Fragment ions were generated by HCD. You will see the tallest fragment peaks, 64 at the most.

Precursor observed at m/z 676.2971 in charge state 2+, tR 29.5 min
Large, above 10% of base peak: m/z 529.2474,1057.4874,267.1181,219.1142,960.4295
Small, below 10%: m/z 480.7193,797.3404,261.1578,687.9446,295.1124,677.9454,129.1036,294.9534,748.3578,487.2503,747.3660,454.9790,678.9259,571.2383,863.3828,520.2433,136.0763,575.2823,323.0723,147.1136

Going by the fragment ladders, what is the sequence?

From precursor m/z 676.2971 and charge 2+, the neutral mass comes to 1350.580 Da.

The y series goes from the C-terminus, and its starting value is water plus a proton (19.018):
y1 147.1136: +128.0958 = K
y2 261.1578: +114.0442 = N
y4 487.2503: +226.0925 = maybe E + P; order not shown
y? 748.3578: +261.1075 = maybe F + N; order not shown
y? 863.3828: +115.0250 = D
y? 960.4295: +97.0467 = P
y? 1057.4874: +97.0579 = P
From the last y ion to the whole peptide (MH+): 294.10 = maybe F + M(+15.99), or M + Y; order not shown

That gives <gap 294.10>PPD<gap 261.1075><gap 226.0925>NK; these steps do not settle the rest.

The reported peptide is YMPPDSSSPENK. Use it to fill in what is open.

YM weighs 294.104, for the gap of 294.10.
SSS weighs 261.096, for the gap of 261.1075.
PE weighs 226.095, for the gap of 226.0925.
Calculated mass 1350.576 Da; observed 1350.580 Da.

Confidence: 99%
Annotation: 147.1136 is y1 +K, 261.1578 is y2 +N, 487.2503 is y4 +PE, 748.3578 is y7 +SSS, 863.3828 is y8 +D, 960.4295 is y9 +P, 480.7193 is y9++, 1057.4874 is y10 +P, 529.2474 is y10++, 295.1124 is b2 +YM, 129.1036 is y1-H2O, 520.2433 is y10-H2O++, 267.1181 is a2, 571.2383 is int. PPDSSS, 136.0763 is Imm-Y